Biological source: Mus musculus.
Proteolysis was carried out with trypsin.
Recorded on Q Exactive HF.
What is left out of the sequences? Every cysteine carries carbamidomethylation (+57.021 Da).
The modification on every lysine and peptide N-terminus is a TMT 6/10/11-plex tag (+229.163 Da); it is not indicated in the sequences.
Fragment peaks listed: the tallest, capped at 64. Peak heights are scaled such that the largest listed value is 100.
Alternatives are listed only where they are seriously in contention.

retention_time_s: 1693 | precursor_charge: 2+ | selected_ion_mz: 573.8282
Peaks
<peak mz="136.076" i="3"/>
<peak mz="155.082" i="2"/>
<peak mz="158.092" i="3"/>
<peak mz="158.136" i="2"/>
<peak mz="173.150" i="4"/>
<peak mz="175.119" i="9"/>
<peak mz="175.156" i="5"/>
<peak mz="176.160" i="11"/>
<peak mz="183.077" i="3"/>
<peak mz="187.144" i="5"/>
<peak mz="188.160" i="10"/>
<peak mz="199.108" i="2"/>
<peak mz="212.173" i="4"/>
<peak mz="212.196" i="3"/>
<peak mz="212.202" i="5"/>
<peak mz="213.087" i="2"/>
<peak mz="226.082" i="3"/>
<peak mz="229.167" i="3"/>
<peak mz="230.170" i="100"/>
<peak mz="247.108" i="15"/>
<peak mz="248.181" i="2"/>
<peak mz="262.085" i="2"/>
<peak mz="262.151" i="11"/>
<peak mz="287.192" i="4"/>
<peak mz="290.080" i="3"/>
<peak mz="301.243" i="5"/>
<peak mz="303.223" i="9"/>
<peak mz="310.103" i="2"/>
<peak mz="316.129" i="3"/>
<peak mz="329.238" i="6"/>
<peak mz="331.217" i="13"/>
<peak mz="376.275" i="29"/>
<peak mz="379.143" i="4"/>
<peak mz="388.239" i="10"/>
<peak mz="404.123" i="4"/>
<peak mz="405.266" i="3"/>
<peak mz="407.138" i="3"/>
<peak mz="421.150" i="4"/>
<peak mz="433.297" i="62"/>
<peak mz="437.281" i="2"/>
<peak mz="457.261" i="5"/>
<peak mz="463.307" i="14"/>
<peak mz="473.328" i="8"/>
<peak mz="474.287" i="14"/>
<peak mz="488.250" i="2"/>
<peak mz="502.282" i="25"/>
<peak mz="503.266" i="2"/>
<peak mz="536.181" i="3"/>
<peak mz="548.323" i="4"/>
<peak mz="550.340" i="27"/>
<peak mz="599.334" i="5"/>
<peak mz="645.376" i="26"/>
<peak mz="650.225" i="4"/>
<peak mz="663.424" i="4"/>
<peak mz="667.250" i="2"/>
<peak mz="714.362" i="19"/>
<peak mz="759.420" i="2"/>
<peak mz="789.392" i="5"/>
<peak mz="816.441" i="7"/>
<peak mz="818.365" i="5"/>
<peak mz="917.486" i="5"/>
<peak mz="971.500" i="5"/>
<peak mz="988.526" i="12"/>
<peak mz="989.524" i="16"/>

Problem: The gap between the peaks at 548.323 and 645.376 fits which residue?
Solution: A difference of 97.053 is observed; it matches proline (P), residue mass 97.053.

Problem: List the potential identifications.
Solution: TGNPN[Deamidated]GK - very high, 99%

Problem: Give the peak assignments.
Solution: [(376.275, "y1"), (433.297, "y2"), (548.323, "y3"), (645.376, "y4"), (759.420, "y5"), (816.441, "y6"), (331.217, "b1"), (388.239, "b2"), (502.282, "b3"), (599.334, "b4"), (714.362, "b5"), (303.223, "a1"), (474.287, "a3"), (230.170, "intact tag")]

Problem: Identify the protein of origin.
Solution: Carboxylesterase 3A (Ces3a, Q63880), residues 506 to 512 (shared; other genes: 1).

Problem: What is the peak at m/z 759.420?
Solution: m/z 759.420 represents y5, namely the last 5 residues (NPNGK), charge 1+.

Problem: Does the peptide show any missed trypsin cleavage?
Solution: Count: 0.

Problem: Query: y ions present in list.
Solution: y1, y2, y3, y4, y5 and y6.